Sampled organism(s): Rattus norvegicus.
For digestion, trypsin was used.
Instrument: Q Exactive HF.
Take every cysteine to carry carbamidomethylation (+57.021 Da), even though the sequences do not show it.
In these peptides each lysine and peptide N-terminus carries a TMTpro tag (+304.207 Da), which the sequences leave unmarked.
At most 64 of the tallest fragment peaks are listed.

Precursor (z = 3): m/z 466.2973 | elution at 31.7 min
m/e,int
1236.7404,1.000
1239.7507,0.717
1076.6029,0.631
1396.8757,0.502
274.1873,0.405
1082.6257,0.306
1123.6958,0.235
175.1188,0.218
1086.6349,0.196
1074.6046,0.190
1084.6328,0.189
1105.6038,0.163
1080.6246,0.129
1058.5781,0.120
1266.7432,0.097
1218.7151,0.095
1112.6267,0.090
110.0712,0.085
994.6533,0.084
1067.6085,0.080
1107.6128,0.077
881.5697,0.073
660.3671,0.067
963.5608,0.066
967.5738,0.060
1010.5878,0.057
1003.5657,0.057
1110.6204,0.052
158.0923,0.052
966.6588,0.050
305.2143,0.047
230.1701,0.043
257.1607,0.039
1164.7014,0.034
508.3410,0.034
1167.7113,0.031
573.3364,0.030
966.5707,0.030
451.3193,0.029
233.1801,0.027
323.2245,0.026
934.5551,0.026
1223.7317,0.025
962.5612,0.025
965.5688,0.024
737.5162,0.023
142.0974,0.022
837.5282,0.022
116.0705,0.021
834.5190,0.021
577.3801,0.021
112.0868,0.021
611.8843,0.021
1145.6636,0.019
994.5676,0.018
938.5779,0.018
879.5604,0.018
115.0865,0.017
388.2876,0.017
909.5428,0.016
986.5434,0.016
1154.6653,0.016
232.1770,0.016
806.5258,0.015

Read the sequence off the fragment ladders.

Precursor m/z = 466.2973, charge = 3+, neutral mass = 1395.870 Da.

From the C-terminus, the y series, with water plus one proton (19.018) as its origin:
y1 175.1188: +156.1010 = R
y2 274.1873: +99.0685 = V
y 573.3364: +299.1491 = a gap consistent with L/I + W
y 660.3671: +87.0307 = S
How far from the last y ion to MH+? 736.51 = K(+304.21) with the terminal +304.21

Stepping through the b ions from the N-terminus, beginning from a proton (1.007):
b1 737.5162: +736.5089 = K(+304.21) with the terminal +304.21
b3 881.5697: +144.0535 = a gap consistent with G + S
b4 994.6533: +113.0836 = L/I
b5 1123.6958: +129.0425 = E
Going from the last b ion to the whole peptide (MH+ minus water): 255.17 = a gap consistent with R + V

From b 881.5697, y 573.3364 and the neutral mass: 57.02 = G

The spectrum matches KSGIEVR, whose calculated mass is 1395.869 Da. The masses do not tell L from I, so that choice is not read from the ladders.

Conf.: 99%
Marked peaks: 175.1188 is y1, 274.1873 is y2, 573.3364 is y5, 660.3671 is y6, 737.5162 is b1, 881.5697 is b3, 994.6533 is b4, 1123.6958 is b5, 611.8843 is b6++, 158.0923 is y1-NH3, 257.1607 is y2-NH3, 966.6588 is a4, 1396.8757 is p, 112.0868 is immonium R-NH3, 305.2143 is cleaved tag